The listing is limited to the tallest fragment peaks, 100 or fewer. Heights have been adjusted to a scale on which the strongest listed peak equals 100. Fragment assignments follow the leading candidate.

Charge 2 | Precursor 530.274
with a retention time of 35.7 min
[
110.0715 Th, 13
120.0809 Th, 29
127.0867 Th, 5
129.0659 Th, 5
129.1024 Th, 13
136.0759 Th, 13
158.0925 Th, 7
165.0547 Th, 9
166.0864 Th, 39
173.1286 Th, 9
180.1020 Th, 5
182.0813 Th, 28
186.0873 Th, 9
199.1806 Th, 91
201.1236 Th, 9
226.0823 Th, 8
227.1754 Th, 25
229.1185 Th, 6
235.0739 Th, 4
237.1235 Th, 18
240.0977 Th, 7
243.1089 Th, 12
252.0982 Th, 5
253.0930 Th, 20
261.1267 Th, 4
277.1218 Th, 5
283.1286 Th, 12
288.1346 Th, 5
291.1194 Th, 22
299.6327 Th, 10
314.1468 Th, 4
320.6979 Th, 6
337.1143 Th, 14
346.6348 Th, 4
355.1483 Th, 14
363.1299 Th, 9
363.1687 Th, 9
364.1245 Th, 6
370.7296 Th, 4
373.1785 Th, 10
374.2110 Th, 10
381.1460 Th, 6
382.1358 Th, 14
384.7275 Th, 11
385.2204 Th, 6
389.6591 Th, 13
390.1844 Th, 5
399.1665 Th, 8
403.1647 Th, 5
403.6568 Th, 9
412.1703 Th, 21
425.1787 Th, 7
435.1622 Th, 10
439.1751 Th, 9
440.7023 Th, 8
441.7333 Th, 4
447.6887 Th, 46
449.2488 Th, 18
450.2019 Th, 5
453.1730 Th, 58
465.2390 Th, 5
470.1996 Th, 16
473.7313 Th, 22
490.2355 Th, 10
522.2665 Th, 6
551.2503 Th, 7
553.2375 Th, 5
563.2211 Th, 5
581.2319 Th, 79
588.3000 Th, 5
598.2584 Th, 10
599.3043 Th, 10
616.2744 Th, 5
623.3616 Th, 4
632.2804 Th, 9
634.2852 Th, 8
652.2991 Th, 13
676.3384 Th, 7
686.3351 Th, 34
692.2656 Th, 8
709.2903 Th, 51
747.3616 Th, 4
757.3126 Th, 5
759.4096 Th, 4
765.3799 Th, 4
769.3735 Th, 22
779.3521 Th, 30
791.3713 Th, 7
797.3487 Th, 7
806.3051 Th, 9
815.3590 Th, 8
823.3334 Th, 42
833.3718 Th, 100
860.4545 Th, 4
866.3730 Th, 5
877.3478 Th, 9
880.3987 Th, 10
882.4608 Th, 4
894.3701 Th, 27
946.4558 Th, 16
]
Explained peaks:
y1: 182.08
y2: 283.13
y5: 599.30
y6: 686.34
y7: 833.37
y8: 946.46
y8++: 473.73
b2: 227.18
b3: 374.21
y7-CH4SO: 769.37
y7-H2O: 815.36
y8-CH4SO: 882.46
y8-CH4SO++: 441.73
b7-H2O: 759.41
b8-H2O: 860.45
a2: 199.18
int M[+15.9949]SK: 363.17
int M[+15.9949]SKS: 450.20
imm(Y): 136.08
Proposed peptides:
1. IIM[+15.9949]SKSTTY: 99%
Mods: oxidation on M3 | Chemical formula: C46H78N10O16S | Calculated monoisotopic mass: 1058.5318 Da | Matched intensity: 29% | Backbone bonds with an ion: 6 of 8 | From protein: Sister chromatid cohesion protein PDS5 homolog B (PDS5B, Q9NTI5) | Observed mass: 1058.533 Da
Further peaks fit a co-eluting peptide: HDEAQQNAF, 2+, precursor 530.23. Ions: y1 166.09, y2 237.12, b2 253.09, b3 382.14, b4 453.17, b5 581.23, b6 709.29, b7 823.33, b8 894.37

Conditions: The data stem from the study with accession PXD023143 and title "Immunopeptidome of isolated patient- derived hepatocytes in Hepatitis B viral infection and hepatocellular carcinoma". Species of origin: Homo sapiens. Experimental condition: extract: HLA-I bound peptides (immunoprecipitation). No enzymatic digestion preceded the measurement of these peptides. Precursors were fragmented using HCD; instrument: Orbitrap Fusion Lumos.